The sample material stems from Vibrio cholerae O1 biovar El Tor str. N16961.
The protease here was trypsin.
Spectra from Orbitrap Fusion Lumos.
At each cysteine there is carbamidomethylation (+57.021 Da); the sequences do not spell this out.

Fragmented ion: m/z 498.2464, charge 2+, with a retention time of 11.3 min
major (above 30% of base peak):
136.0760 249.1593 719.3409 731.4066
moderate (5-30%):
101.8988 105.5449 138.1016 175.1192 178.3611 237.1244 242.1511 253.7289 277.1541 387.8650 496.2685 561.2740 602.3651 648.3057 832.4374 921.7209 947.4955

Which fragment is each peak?
y1 at 175.1192; y5 at 561.2740; y6 at 648.3057; y7 at 719.3409; b2 at 277.1541; a2 at 249.1593; imm Y at 136.0760

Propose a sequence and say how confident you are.
YIASSNANR (almost certain)

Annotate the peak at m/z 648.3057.
Peak m/z 648.3057 -> y6: the last 6 residues (SSNANR), charge 1+.

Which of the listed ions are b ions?
b2.